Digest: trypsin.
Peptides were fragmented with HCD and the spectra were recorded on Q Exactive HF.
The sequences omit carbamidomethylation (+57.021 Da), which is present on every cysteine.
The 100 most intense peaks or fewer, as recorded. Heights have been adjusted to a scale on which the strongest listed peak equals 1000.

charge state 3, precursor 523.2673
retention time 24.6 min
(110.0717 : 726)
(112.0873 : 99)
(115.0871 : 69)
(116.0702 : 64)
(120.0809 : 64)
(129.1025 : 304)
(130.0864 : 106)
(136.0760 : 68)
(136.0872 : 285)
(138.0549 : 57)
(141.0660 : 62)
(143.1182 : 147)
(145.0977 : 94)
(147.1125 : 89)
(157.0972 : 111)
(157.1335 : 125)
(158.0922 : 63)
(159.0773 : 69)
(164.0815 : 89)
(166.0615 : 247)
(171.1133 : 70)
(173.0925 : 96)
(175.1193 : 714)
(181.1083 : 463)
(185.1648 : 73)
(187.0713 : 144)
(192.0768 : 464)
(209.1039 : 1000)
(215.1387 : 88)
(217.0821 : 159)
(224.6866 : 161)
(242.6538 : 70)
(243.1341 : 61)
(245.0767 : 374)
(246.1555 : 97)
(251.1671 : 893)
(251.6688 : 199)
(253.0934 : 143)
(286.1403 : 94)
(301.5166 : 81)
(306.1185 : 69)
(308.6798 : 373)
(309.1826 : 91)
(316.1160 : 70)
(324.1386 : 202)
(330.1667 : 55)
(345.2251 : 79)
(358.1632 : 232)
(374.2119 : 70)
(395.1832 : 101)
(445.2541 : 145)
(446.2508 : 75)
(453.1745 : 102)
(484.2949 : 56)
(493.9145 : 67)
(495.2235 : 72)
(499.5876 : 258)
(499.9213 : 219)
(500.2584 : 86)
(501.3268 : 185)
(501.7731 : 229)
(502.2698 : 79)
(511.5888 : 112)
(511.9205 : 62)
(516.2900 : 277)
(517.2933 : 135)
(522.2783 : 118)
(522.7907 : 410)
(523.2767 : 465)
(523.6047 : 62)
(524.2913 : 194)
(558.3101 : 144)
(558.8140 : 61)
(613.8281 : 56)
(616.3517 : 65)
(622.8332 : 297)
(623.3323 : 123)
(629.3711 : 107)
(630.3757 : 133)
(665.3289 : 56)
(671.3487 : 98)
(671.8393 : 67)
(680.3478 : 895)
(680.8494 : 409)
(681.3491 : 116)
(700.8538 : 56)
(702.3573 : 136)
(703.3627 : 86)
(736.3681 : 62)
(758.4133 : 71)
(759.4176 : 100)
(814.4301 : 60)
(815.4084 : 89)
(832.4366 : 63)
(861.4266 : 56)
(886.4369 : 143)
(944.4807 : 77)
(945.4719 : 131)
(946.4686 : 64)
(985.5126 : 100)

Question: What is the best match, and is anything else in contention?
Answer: AHDEIVATDDGIRR
Match confidence: 0.99

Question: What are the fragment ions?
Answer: 175.1193 -> y_1; 501.3268 -> y_4; 251.1671 -> y_4^2; 616.3517 -> y_5; 308.6798 -> y_5^2; 832.4366 -> y_7; 501.7731 -> y_9^2; 558.3101 -> y_10^2; 622.8332 -> y_11^2; 680.3478 -> y_12^2; 499.5876 -> y_13^3; 209.1039 -> b_2; 453.1745 -> b_4; 665.3289 -> b_6; 736.3681 -> b_7; 158.0922 -> y_1-17; 484.2949 -> y_4-17; 242.6538 -> y_4-17^2; 814.4301 -> y_7-18; 815.4084 -> y_7-17; 886.4369 -> y_8-17; 985.5126 -> y_9-17; 613.8281 -> y_11-18^2; 671.3487 -> y_12-18^2; 671.8393 -> y_12-17^2; 306.1185 -> b_3-18; 181.1083 -> a_2; 143.1182 -> int(VA-28); 145.0977 -> int(AT-28); 171.1133 -> int(VA); 173.0925 -> int(AT); 215.1387 -> int(EI-28); 217.0821 -> int(TD); 243.1341 -> int(EI); 245.0767 -> int(DE); 253.0934 -> int(HD); 358.1632 -> int(DEI); 495.2235 -> int(HDEI); 110.0717 -> immonium H; 112.0873 -> immonium R-17; 251.6688 -> y_4^2+i; 309.1826 -> y_5^2+i; 499.9213 -> y_13^3+i; 500.2584 -> y_13^3+2i; 502.2698 -> y_9^2+i; 558.8140 -> y_10^2+i; 623.3323 -> y_11^2+i; 680.8494 -> y_12^2+i; 681.3491 -> y_12^2+2i
Probable second peptide in the scan: VGEELAAQAR [z=2] - 157.0972 -> b_2; 246.1555 -> y_2; 286.1403 -> b_3; 445.2541 -> y_4; 516.2900 -> y_5; 629.3711 -> y_6; 758.4133 -> y_7; 944.4807 -> y_9